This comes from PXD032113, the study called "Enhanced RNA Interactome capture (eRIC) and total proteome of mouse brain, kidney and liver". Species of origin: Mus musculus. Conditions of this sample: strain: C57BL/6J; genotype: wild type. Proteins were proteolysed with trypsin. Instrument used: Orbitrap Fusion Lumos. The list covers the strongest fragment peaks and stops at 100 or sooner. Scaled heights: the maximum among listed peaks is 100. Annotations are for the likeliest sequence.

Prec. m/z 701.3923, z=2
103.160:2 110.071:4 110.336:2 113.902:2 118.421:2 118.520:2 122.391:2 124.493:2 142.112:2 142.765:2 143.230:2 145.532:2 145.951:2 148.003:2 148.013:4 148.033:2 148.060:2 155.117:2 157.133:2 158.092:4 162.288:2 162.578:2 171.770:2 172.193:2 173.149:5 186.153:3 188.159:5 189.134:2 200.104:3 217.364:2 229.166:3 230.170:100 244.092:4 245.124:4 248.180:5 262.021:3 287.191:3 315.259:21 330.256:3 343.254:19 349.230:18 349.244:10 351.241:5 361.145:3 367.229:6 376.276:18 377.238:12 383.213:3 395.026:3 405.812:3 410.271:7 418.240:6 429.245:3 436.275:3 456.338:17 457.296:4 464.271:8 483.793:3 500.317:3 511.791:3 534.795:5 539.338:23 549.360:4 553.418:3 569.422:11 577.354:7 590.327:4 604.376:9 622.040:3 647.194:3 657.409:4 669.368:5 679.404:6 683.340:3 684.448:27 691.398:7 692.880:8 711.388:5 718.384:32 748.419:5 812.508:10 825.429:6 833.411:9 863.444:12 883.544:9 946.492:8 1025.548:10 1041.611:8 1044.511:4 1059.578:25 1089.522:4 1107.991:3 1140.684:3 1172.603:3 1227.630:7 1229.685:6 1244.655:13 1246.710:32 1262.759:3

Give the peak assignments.
y1 at 376.276, y2 at 539.338, y4 at 711.388, y5 at 825.429, y7 at 1025.548, b1 at 377.238, b2 at 464.271, b3 at 577.354, b4 at 691.398, b5 at 748.419, b6 at 863.444, a1 at 349.244, a2 at 436.275, a3 at 549.360, prec-NH3^2 at 692.880, tag ion at 230.170

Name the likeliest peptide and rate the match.
(+229.16)-FSLNGDYK(+229.16)
Probability correct: 99%

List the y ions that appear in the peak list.
y1, y2, y4, y5 and y7.